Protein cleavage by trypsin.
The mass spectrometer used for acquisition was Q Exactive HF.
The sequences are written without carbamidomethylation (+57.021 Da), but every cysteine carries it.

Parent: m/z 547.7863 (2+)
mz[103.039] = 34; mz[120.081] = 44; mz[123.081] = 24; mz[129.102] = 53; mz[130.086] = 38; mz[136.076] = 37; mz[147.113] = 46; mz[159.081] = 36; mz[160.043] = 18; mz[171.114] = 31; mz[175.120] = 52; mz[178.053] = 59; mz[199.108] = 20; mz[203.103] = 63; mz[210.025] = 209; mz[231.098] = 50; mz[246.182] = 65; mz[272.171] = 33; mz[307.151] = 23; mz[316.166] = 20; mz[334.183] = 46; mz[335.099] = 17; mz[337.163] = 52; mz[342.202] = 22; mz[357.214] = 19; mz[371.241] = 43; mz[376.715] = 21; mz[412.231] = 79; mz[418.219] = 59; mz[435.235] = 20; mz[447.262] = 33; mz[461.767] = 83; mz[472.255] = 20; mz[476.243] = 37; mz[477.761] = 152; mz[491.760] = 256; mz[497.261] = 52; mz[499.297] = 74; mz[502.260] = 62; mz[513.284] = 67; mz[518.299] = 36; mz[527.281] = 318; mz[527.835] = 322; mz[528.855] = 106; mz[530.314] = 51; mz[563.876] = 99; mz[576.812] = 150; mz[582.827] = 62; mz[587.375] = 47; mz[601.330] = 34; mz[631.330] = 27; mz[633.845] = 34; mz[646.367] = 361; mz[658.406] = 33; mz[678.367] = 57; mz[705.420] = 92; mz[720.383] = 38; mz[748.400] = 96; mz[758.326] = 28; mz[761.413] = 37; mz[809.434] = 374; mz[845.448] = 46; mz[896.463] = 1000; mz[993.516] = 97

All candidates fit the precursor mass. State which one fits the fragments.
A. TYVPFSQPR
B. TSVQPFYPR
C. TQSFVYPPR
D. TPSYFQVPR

Which one? D, TPSYFQVPR.

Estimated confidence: 0.99
What each peak is:
mz,ion
175.120,y1 +R
272.171,y2 +P
371.241,y3 +V
499.297,y4 +Q
646.367,y5 +F
809.434,y6 +Y
896.463,y7 +S
993.516,y8 +P
497.261,y8++
199.108,b2 +TP
171.114,a2
472.255,internal FQVP
120.081,imm F
136.076,imm Y